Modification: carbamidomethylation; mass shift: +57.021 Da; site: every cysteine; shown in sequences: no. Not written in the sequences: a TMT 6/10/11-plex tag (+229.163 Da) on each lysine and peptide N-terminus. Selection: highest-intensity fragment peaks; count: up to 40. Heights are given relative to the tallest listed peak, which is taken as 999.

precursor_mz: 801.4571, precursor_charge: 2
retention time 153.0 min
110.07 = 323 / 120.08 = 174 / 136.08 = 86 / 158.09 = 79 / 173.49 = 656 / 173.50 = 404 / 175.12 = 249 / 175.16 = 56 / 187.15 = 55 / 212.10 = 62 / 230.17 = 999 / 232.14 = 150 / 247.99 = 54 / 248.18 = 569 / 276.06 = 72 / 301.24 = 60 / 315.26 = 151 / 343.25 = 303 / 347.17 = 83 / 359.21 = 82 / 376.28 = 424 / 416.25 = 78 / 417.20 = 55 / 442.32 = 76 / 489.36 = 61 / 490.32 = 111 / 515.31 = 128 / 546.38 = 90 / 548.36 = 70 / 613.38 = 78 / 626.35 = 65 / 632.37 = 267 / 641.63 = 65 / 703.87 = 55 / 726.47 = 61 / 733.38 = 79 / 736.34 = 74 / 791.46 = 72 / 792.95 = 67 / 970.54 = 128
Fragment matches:
175.12: y1
632.37: y6
343.25: b1
442.32: b2
613.38: b4
726.47: b5
970.54: b7
158.09: y1-NH3
315.26: a1
792.95: p-NH3++
230.17: tag ion
Best candidate: LVNGLEDSIGLSR
Match confidence: confident, 99%
Formula: C66[13C]4H121N18[15N]O23
Monoisotopic mass: 1600.8987 Da
Error: +0.6 ppm
Matched intensity: 36%
Cleavages seen: 6 of 12
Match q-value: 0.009
Residues the ladder does not order: N3-G4, E6-D7, S8-S12

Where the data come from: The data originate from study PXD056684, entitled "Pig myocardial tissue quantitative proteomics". Derived from Sus scrofa domesticus. The protease here was trypsin. Spectra were acquired by HCD fragmentation; the instrument was Orbitrap Fusion.